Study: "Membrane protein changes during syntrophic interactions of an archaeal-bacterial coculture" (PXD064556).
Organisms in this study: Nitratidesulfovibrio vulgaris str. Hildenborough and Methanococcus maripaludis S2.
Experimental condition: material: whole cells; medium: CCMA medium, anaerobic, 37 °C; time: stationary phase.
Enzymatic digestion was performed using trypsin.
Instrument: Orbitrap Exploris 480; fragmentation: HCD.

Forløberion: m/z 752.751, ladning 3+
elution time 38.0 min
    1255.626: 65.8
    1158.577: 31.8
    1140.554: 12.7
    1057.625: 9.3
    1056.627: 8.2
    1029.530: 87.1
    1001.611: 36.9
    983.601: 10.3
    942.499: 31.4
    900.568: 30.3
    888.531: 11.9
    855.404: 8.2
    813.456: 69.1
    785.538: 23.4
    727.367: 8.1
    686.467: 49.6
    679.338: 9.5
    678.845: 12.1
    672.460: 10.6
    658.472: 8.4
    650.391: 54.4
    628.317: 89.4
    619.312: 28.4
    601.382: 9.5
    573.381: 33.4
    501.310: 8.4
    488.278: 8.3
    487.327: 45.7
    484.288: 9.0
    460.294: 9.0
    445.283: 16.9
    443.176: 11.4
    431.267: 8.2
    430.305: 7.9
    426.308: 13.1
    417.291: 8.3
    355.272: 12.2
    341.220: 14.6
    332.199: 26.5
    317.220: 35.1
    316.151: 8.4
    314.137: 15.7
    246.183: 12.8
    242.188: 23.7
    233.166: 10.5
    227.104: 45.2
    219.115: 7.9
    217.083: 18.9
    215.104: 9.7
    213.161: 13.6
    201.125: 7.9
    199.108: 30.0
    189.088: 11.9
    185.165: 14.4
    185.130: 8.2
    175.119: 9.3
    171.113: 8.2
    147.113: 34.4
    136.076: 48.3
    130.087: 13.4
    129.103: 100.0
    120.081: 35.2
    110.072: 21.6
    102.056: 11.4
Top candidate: LKIAFIVDTPESEYYGIAVK [99%]
Modified residues: none
Molecular formula: C107H166N22O31
Calculated mass: 2255.2089 Da
Taxon: Nitratidesulfovibrio vulgaris
Observed mass: 2255.231 Da
Order taken from the database: L1-K2
Assignments: 102.056 = imm. E | 120.081 = imm. F | 129.103 = y1-H2O | 130.087 = y1-NH3 | 136.076 = imm. Y | 147.113 = y1 | 171.113 = internal GI | 185.130 = internal IA | 185.165 = internal IV-CO | 189.088 = internal DT-CO | 199.108 = internal TP | 213.161 = internal IV | 215.104 = internal VD | 217.083 = internal DT | 219.115 = internal AF | 227.104 = internal PE | 242.188 = b2 | 246.183 = y2 | 314.137 = internal DTP | 316.151 = internal VDT | 317.220 = y3 | 332.199 = internal IAF | 341.220 = internal GIAV | 355.272 = b3 | 426.308 = b4 | 430.305 = y4 | 431.267 = internal AFIV | 445.283 = internal IAFI | 460.294 = internal KIAF | 487.327 = y5 | 501.310 = b9++ | 573.381 = b5 | 619.312 = y11-H2O++ | 628.317 = y11++ | 650.391 = y6 | 658.472 = a6 | 678.845 = y12++ | 686.467 = b6 | 785.538 = b7 | 813.456 = y7 | 900.568 = b8 | 942.499 = y8 | 983.601 = b9-H2O | 1001.611 = b9 | 1029.530 = y9 | 1140.554 = y10-H2O | 1158.577 = y10 | 1255.626 = y11